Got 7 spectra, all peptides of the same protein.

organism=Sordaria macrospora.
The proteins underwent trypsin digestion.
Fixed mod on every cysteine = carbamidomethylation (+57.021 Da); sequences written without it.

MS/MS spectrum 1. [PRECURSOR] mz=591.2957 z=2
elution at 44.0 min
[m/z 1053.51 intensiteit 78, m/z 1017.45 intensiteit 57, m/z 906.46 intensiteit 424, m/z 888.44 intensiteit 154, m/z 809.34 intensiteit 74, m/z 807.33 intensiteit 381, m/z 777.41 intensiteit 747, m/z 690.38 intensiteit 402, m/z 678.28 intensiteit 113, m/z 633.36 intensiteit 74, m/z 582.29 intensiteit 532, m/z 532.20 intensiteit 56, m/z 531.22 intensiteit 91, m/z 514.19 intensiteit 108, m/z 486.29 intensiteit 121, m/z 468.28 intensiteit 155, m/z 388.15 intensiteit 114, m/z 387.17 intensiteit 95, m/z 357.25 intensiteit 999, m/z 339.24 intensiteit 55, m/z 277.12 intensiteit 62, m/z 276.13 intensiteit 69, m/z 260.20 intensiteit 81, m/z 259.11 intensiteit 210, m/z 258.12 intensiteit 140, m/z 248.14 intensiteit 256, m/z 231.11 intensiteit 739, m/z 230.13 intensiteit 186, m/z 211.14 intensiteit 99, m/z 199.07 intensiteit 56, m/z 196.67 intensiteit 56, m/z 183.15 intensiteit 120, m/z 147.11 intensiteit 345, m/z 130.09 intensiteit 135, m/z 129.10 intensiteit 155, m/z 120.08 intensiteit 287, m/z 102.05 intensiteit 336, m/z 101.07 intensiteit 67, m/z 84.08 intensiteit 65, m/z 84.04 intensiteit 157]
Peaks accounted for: y1 = 147.11; y2 = 260.20; y3 = 357.25; y4 = 486.29; y5 = 633.36; y6 = 690.38; y7 = 777.41; y8 = 906.46; y9 = 1053.51; b2 = 276.13; y1-H2O = 129.10; y1-NH3 = 130.09; y3-H2O = 339.24; y4-H2O = 468.28; y8-H2O = 888.44; b2-H2O = 258.12; b2-NH3 = 259.11; b3-H2O = 387.17; b3-NH3 = 388.15; b5-H2O = 531.22; b5-NH3 = 532.20; b6-H2O = 678.28; b7-H2O = 807.33; a1 = 101.07; a2 = 248.14; prec-H2O 2+ = 582.29; PL-CO internal = 183.15; PL internal = 211.14; FE internal = 277.12; immonium E-H2O = 84.04; immonium K-NH3 = 84.08; immonium E = 102.05; immonium F = 120.08
Peptide call: QFESGFEPLK
Match confidence: secure, 99%

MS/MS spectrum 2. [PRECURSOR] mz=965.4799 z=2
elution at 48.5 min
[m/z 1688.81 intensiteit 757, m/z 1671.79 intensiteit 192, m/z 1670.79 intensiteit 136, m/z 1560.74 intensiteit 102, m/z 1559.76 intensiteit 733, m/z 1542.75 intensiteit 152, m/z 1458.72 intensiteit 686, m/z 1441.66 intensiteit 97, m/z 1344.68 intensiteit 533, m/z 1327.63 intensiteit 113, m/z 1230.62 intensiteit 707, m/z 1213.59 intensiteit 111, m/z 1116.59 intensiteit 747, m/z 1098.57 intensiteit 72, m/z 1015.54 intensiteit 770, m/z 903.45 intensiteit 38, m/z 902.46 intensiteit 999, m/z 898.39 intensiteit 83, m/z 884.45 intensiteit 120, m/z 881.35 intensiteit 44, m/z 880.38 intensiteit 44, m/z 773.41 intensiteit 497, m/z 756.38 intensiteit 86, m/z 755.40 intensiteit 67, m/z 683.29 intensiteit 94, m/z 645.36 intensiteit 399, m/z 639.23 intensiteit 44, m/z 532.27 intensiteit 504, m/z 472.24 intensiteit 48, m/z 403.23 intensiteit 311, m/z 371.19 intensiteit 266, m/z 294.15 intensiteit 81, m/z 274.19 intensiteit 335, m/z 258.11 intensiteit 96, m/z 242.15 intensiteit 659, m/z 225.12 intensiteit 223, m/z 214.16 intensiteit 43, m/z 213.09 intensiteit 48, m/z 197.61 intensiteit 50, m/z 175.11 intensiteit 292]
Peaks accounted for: y2 = 274.19; y3 = 403.23; y4 = 532.27; y5 = 645.36; y6 = 773.41; y7 = 902.46; y8 = 1015.54; y9 = 1116.59; y10 = 1230.62; y11 = 1344.68; y12 = 1458.72; y13 = 1559.76; y14 = 1688.81; b2 = 242.15; b3 = 371.19; b4 = 472.24; y6-H2O = 755.40; y6-NH3 = 756.38; y7-H2O = 884.45; y9-H2O = 1098.57; y13-NH3 = 1542.75; y14-H2O = 1670.79; y14-NH3 = 1671.79; b2-NH3 = 225.12; b6-NH3 = 683.29; b8-NH3 = 898.39; a2 = 214.16; QE internal = 258.11
Peptide call: LQETNNNTLEQIEEVR
Match confidence: secure, 99%

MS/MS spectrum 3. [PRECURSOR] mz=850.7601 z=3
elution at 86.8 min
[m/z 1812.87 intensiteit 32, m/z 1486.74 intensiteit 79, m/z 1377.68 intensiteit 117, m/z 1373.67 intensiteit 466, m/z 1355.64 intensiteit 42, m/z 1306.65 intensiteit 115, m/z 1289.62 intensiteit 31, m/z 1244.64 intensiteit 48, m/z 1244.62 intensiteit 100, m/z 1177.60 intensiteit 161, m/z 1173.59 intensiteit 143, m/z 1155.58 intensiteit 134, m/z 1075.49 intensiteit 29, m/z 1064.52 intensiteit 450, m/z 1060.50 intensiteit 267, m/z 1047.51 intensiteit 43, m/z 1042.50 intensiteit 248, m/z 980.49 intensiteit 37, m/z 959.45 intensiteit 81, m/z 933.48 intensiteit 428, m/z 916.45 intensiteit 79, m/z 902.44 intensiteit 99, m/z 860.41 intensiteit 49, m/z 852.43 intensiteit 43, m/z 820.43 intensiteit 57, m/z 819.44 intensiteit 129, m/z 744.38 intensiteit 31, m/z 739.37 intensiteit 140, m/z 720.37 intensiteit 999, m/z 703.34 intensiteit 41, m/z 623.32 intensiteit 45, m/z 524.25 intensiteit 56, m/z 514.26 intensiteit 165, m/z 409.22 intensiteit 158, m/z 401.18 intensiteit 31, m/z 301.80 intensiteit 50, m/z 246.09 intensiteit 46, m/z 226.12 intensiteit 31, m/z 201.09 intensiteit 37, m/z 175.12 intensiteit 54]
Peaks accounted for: y3 = 409.22; y4 = 524.25; y5 = 623.32; y6 = 720.37; y7 = 819.44; y8 = 933.48; y9 = 1064.52; y10 = 1177.60; y11 = 1306.65; y12 = 1377.68; b3 = 401.18; b4 = 514.26; b7 = 739.37; b8 = 902.44; b9 = 959.45; b10 = 1060.50; b11 = 1173.59; b12 = 1244.62; b13 = 1373.67; y6-NH3 = 703.34; y8-NH3 = 916.45; y11-NH3 = 1289.62; b10-H2O = 1042.50; b11-H2O = 1155.58; b13-H2O = 1355.64; AE internal = 201.09; PGA internal = 226.12; MN internal = 246.09
Peptide call: ERDIPGAYGTLAELMNVPVDAYR
Match confidence: secure, 99%

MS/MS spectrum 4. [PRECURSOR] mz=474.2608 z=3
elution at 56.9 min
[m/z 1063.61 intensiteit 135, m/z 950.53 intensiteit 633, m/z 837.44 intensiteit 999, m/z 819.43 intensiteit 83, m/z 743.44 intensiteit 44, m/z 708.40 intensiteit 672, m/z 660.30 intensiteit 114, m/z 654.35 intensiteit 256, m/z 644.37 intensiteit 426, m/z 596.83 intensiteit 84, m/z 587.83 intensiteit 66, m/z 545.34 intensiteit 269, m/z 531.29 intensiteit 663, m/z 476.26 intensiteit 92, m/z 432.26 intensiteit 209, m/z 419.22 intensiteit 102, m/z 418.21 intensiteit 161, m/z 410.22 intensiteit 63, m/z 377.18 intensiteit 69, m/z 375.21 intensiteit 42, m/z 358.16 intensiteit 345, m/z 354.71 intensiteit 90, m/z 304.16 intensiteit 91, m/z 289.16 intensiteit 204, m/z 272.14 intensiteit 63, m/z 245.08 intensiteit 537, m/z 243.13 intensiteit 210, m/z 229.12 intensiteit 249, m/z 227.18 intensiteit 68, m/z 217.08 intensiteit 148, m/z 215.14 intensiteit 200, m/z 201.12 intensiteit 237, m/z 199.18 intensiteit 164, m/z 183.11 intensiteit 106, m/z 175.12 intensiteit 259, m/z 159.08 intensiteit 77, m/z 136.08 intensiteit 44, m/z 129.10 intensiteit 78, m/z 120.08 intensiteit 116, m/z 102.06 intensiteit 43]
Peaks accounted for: y1 = 175.12; y2 = 304.16; y3 = 432.26; y4 = 545.34; y5 = 708.40; y5 2+ = 354.71; y6 = 837.44; y7 = 950.53; y8 = 1063.61; y9 2+ = 596.83; y10 2+ = 654.35; b2 = 229.12; b3 = 358.16; y6-H2O = 819.43; y6-H2O 2+ = 410.22; y9-H2O 2+ = 587.83; a2 = 201.12; LL-CO internal = 199.18; EL-CO internal = 215.14; DE-CO internal = 217.08; LL internal = 227.18; EL internal = 243.13; DE internal = 245.08; immonium E = 102.06; immonium Y = 136.08
Peptide call: IDELLEYIKER
Match confidence: secure, 99%

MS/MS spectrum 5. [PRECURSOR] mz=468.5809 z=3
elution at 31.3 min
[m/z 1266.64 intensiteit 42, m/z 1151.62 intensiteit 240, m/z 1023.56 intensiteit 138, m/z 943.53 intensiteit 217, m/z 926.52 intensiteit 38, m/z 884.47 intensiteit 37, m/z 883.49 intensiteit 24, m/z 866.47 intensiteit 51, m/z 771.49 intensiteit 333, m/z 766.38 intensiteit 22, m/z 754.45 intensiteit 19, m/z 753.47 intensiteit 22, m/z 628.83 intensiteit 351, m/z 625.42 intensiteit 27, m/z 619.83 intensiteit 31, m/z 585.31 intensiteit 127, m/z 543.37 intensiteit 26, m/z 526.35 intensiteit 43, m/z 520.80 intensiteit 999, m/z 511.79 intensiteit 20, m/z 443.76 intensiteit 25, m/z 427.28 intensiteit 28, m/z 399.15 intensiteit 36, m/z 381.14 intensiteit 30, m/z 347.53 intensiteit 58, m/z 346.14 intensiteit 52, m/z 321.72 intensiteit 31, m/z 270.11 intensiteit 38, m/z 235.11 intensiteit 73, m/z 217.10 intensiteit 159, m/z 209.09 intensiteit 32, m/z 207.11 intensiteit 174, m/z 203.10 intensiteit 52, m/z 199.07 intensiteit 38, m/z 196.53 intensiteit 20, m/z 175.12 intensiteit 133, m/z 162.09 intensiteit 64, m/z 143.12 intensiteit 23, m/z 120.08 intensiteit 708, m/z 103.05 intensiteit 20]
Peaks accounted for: y1 = 175.12; y4 = 543.37; y5 2+ = 321.72; y6 = 771.49; y7 2+ = 443.76; y8 = 943.53; y9 2+ = 520.80; y9 3+ = 347.53; y10 2+ = 585.31; y11 2+ = 628.83; b2 = 235.11; y3-NH3 = 427.28; y4-NH3 = 526.35; y5-NH3 = 625.42; y6-H2O = 753.47; y6-NH3 = 754.45; y9-NH3 = 1023.56; y9-H2O 2+ = 511.79; y10-H2O = 1151.62; y11-H2O 2+ = 619.83; b2-H2O = 217.10; b3-H2O = 346.14; a2 = 207.11; PGD internal = 270.11; EPGD internal = 399.15; immonium F = 120.08
Peptide call: FSEPGDEVVIRR
Match confidence: secure, 99%

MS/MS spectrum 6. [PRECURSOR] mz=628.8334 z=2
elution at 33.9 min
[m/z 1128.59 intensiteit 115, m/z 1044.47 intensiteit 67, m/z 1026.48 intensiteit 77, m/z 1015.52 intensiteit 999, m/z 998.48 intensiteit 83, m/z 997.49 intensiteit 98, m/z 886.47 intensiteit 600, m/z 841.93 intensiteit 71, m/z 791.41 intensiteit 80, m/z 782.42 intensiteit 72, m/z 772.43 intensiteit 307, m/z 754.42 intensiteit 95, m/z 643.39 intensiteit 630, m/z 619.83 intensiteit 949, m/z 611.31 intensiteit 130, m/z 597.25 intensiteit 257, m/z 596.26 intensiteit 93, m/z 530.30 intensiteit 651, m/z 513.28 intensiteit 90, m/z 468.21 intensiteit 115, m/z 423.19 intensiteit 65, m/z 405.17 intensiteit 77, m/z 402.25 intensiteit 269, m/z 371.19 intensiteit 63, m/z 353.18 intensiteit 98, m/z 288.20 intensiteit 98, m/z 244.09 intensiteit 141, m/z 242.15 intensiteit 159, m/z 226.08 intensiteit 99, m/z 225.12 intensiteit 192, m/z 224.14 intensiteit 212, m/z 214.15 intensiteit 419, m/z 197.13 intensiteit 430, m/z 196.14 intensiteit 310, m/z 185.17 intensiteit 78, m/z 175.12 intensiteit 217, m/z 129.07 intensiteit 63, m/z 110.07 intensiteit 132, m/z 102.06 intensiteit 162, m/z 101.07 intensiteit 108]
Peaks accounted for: y1 = 175.12; y2 = 288.20; y3 = 402.25; y4 = 530.30; y5 = 643.39; y6 = 772.43; y7 = 886.47; y8 = 1015.52; y9 = 1128.59; b2 = 242.15; b3 = 371.19; y4-NH3 = 513.28; y6-H2O = 754.42; y8-NH3 = 998.48; b2-H2O = 224.14; b2-NH3 = 225.12; b3-H2O = 353.18; b4-NH3 = 468.21; b5-H2O = 596.26; b5-NH3 = 597.25; a1 = 101.07; a2 = 214.15; prec-H2O 2+ = 619.83; EN-H2O internal = 226.08; EN internal = 244.09; immonium E = 102.06
Peptide call: QLENEIQNIR
Match confidence: secure, 99%

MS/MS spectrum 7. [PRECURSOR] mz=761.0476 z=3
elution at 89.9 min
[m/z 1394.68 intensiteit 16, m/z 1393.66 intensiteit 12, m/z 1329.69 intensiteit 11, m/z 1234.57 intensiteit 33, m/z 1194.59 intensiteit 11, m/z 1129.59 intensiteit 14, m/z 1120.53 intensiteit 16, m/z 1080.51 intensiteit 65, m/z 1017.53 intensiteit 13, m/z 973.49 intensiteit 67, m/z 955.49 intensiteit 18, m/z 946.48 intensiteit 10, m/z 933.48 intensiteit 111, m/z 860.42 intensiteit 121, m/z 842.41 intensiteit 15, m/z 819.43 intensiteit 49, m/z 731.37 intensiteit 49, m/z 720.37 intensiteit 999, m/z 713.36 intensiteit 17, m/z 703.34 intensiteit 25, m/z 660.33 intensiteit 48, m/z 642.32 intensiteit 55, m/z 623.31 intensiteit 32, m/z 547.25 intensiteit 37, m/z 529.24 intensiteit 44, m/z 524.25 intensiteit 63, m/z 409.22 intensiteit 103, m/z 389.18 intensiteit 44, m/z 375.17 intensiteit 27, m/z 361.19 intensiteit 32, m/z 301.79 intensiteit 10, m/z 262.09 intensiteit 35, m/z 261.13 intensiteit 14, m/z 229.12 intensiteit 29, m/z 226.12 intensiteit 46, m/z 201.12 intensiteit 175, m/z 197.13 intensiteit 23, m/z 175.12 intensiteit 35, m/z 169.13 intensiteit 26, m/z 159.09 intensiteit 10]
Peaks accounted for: y1 = 175.12; y3 = 409.22; y4 = 524.25; y5 = 623.31; y6 = 720.37; y7 = 819.43; y8 = 933.48; y9 = 1080.51; y12 = 1393.66; b2 = 229.12; y6-NH3 = 703.34; y10-CH4SO = 1129.59; a2 = 201.12; VP-CO internal = 169.13; VP internal = 197.13; PGA internal = 226.12; LM[Oxidation] internal = 261.13; M[Oxidation]N internal = 262.09; LM[Oxidation]N internal = 375.17; PGAY internal = 389.18; PGAYGT internal = 547.25
Peptide call: DIPGAYGTLAELM[Oxidation]NVPVDAYR
Match confidence: secure, 99%

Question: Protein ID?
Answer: Structural maintenance of chromosomes protein (SMACR_01999, A0A8S8ZS30).

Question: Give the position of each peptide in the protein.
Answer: FSEPGDEVVIRR (89-100), IDELLEYIKER (189-199), LQETNNNTLEQIEEVR (231-246), QLENEIQNIR (429-438), ERDIPGAYGTLAELMNVPVDAYR (518-540), DIPGAYGTLAELMNVPVDAYR (520-540), QFESGFEPLK (718-727).

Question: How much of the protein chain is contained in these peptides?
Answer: Of 1199 residues, they cover 82 (7%).